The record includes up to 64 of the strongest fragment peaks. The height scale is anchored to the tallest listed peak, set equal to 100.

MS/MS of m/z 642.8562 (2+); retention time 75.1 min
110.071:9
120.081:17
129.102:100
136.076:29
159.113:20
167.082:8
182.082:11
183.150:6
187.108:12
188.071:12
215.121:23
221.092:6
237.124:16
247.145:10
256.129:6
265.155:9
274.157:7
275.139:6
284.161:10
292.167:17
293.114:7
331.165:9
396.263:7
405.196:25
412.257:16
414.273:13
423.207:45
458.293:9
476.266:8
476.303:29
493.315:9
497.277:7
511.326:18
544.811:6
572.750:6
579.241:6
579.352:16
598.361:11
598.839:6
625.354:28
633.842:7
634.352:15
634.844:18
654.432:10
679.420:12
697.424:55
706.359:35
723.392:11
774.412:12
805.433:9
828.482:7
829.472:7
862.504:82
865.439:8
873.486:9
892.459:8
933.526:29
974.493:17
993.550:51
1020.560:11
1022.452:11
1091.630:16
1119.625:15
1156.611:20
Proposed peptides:
- KYMPSVKVSVF: 0.99
Precursor error: +2.4 ppm; Explained intensity: 50%; Cleavages seen: 7 of 10; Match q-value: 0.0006; Source protein: ATP-dependent RNA helicase DDX39A (DDX39A, O00148); Order not fixed by the main ion series: P4-V6, K7-V8
Explained peaks: 265.155 = y2, 579.352 = y5, 862.504 = y8, 993.550 = y9, 497.277 = y9^2, 1156.611 = y10, 292.167 = b2, 423.207 = b3, 706.359 = b6, 933.526 = b8, 1020.560 = b9, 1119.625 = b10, 247.145 = y2-H2O, 274.157 = b2-H2O, 275.139 = b2-NH3, 405.196 = b3-H2O, 1091.630 = a10, 159.113 = internal SV-CO, 187.108 = internal SV, 284.161 = internal PSV, 412.257 = internal PSVK, 414.273 = internal SVKV, 511.326 = internal PSVKV, 598.361 = internal PSVKVS, 120.081 = immonium F, 136.076 = immonium Y

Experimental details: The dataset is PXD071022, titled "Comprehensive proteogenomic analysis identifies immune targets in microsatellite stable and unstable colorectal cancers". Taxon: Homo sapiens. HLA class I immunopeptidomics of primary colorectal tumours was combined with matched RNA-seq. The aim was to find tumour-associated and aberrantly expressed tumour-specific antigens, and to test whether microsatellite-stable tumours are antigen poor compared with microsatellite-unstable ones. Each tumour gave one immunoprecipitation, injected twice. Experimental condition: material: primary tumor tissue (colon); clinical group: colorectal adenocarcinoma; extract: HLA class I peptides (W6/32 immunoprecipitation). The peptides were measured without protease digestion. The instrument used was Orbitrap Ascend.